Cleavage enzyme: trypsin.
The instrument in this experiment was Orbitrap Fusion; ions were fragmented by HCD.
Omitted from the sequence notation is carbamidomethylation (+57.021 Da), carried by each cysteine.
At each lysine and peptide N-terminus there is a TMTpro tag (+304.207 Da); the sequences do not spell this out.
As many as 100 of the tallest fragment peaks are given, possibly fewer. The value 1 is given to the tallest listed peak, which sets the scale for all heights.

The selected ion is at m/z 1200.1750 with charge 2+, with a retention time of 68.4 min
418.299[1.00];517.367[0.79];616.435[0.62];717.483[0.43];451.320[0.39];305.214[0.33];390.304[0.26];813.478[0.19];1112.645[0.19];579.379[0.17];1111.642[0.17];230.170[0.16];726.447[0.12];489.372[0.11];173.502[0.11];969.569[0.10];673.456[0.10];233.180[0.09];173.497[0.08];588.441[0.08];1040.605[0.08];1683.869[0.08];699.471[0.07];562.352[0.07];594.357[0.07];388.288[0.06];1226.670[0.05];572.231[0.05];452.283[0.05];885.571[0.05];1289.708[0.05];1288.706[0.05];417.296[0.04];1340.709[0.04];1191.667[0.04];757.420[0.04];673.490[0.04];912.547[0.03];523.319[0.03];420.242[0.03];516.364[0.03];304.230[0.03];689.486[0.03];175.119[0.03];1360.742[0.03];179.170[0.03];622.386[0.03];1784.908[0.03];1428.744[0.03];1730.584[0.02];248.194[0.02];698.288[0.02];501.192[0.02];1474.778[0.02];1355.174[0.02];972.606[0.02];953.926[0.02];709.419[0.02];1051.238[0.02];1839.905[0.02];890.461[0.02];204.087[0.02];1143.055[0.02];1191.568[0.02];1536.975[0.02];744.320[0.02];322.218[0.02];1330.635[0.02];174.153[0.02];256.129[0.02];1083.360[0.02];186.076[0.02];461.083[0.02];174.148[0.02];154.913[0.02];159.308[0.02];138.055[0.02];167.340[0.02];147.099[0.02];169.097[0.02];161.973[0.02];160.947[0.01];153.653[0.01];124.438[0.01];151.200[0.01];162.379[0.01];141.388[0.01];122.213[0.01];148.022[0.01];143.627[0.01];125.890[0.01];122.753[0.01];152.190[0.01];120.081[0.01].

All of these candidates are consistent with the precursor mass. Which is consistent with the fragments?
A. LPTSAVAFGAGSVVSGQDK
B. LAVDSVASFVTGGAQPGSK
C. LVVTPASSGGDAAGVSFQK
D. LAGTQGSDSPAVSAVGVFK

C, sequence LVVTPASSGGDAAGVSFQK.

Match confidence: firm
Fragment ions:
immonium F: 120.081
int PA: 169.097
int PAS: 256.129
tag ion: 305.214
a1: 390.304
b1: 418.299
y1: 451.320
a2: 489.372
b2: 517.367
y2-NH3: 562.352
y2: 579.379
a3: 588.441
b3: 616.435
a4: 689.486
b4-H2O: 699.471
y3-NH3: 709.419
b4: 717.483
y3: 726.447
y4: 813.478
b6: 885.571
y5: 912.547
y6: 969.569
b7: 972.606
y7: 1040.605
y8: 1111.642
y8 isotope: 1112.645
precursor-NH3 2+: 1191.667
y9: 1226.670
b11: 1288.706
b11 isotope: 1289.708
y11: 1340.709